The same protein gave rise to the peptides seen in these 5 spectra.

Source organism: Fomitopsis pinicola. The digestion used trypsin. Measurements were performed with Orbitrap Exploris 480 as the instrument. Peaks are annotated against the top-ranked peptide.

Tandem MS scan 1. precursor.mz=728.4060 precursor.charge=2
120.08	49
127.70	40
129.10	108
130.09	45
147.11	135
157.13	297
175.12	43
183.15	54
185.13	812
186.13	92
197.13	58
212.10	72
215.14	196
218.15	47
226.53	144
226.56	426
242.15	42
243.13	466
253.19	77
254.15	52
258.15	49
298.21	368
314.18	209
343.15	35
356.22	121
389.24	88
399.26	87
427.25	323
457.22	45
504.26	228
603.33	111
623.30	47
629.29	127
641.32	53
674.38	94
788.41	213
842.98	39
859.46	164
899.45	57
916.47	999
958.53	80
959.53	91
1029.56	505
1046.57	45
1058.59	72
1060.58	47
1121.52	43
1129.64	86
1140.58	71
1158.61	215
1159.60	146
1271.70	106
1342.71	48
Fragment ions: 147.11: y1 +K, 389.24: y3 +LE, 504.26: y4 +D, 603.33: y5 +V, 674.38: y6 +A, 788.41: y7 +N, 859.46: y8 +A, 916.47: y9 +G, 1029.56: y10 +I, 1158.61: y11 +E, 1271.70: y12 +L, 1342.71: y13 +A, 185.13: b2 +LA, 298.21: b3 +L, 427.25: b4 +E, 129.10: y1-H2O, 130.09: y1-NH3, 258.15: y2-H2O, 899.45: y9-NH3, 1140.58: y11-H2O, 157.13: a2, 399.26: a4, 215.14: LE-CO internal, 243.13: LE internal, 356.22: LEI internal
Candidate: LALEIGANAVDLEK
Reliability: 99%

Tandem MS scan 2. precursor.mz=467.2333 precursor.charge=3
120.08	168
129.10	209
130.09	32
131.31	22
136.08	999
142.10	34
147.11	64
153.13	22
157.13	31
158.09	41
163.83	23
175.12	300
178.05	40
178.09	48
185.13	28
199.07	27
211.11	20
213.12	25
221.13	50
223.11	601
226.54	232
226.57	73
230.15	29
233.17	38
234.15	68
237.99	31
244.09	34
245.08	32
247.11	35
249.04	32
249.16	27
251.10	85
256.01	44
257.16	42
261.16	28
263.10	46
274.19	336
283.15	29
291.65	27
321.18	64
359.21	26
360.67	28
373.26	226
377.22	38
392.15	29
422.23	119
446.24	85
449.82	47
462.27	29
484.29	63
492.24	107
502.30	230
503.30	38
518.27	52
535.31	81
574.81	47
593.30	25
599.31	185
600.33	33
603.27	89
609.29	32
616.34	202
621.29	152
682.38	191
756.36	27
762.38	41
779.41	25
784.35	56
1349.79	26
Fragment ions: 175.12: y1 +R, 274.19: y2 +V, 373.26: y3 +V, 502.30: y4 +E, 616.34: y5 +N, 779.41: y6 +Y, 230.15: b2 +KT, 377.22: b3 +F, 492.24: b4 +D, 621.29: b5 +E, 784.35: b6 +Y, 158.09: y1-NH3, 257.16: y2-NH3, 484.29: y4-H2O, 599.31: y5-NH3, 762.38: y6-NH3, 213.12: b2-NH3, 359.21: b3-H2O, 603.27: b5-H2O, 756.36: a6, 244.09: NE internal, 245.08: DE internal, 263.10: FD internal, 392.15: FDE internal, 120.08: immonium F, 136.08: immonium Y
Candidate: KTFDEYNEVVR
Reliability: 99%
Likely interfering peptide: SYFITSSK (2+, m/z 466.74): 147.11: y1, 234.15: y2, 251.10: b2, 321.18: y3, 422.23: y4, 535.31: y5, 682.38: y6

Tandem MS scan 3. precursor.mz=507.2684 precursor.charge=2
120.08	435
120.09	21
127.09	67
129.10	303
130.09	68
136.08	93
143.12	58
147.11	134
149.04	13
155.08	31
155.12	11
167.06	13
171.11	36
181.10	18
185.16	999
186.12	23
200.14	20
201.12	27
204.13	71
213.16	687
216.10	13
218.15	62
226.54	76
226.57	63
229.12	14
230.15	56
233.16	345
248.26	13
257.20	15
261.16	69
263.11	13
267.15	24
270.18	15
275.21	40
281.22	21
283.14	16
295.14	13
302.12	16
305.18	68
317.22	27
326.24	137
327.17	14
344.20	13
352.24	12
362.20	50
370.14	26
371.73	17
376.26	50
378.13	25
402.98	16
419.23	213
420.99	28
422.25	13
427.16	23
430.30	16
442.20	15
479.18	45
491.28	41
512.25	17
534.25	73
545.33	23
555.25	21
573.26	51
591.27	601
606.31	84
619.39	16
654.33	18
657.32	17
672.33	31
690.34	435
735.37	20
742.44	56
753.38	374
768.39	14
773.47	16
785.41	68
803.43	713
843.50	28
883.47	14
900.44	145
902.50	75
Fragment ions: 147.11: y1 +K, 275.21: y2 +K, 376.26: y3 +T, 491.28: y4 +D, 606.31: y5 +D, 753.38: y6 +F, 900.44: y7 +F, 261.16: b2 +LF, 129.10: y1-H2O, 130.09: y1-NH3, 257.20: y2-H2O, 295.14: y5-NH3++, 735.37: y6-H2O, 233.16: a2, 378.13: FDD internal, 479.18: FDDT internal, 120.08: immonium F
Candidate: LFFDDTKK
Reliability: 99%

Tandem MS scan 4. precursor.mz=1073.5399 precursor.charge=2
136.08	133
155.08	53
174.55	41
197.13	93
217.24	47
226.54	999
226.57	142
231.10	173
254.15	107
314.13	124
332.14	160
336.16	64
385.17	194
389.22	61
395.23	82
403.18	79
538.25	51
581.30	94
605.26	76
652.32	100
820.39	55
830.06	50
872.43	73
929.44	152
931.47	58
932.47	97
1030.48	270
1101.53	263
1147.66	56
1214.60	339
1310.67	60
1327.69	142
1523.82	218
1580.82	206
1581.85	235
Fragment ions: 395.23: y3 +FTK, 581.30: y5 +AD, 652.32: y6 +A, 872.43: y8 +GY, 929.44: y9 +G, 1030.48: y10 +T, 1101.53: y11 +A, 1214.60: y12 +L, 1327.69: y13 +I, 1523.82: y15 +PV, 1580.82: y16 +G, 231.10: b2 +TE, 332.14: b3 +T, 403.18: b4 +A, 932.47: b9, 1310.67: y13-NH3, 314.13: b3-H2O, 385.17: b4-H2O, 605.26: b6-H2O, 155.08: GP internal, 197.13: PV internal, 254.15: GPV internal, 336.16: TAY internal, 136.08: immonium Y
Candidate: TETAYGPVILATGGYAADFTK
Reliability: 99%

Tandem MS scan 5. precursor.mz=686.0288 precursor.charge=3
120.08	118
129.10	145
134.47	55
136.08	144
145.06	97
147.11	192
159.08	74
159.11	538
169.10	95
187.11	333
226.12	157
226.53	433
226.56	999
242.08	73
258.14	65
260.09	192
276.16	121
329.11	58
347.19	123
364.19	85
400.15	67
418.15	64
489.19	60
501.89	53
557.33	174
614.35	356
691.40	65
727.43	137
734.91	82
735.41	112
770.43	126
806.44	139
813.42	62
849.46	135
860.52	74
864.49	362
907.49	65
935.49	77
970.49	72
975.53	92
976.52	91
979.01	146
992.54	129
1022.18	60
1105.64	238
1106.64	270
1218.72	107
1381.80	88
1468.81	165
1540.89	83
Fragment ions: 147.11: y1 +K, 276.16: y2 +E, 347.19: y3 +A, 557.33: y5 +PL, 614.35: y6 +G, 727.43: y7 +I, 864.49: y8 +H, 992.54: y9 +Q, 1105.64: y10 +L, 1218.72: y11 +L, 1381.80: y12 +Y, 691.40: y12++, 1468.81: y13 +S, 734.91: y13++, 770.43: y14++ +A, 849.46: y16++ +SA, 935.49: y18++ +GD, 979.01: y19++ +S, 187.11: b2 +VS, 129.10: y1-H2O, 258.14: y2-H2O, 975.53: y9-NH3, 970.49: y19-NH3++, 169.10: b2-H2O, 226.12: b3-H2O, 159.11: a2, 145.06: SG internal, 159.08: SA internal, 242.08: SGD-H2O internal, 260.09: SGD internal, 364.19: SYL internal, 136.08: immonium Y, 735.41: y13++ isotope, 1106.64: y10 isotope
Candidate: VSGDSAASYLLQHIGPLAEK
Reliability: 99%

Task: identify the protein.
fumarate reductase (NADH) (FOMPIDRAFT_1025451, S8FCR1, Fomitopsis schrenkii).

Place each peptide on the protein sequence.
LFFDDTKK (66-73), TETAYGPVILATGGYAADFTK (180-200), LALEIGANAVDLEK (229-242), KTFDEYNEVVR (352-362), VSGDSAASYLLQHIGPLAEK (449-468).

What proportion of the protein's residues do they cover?
Together they cover 74 out of 581 residues (13%).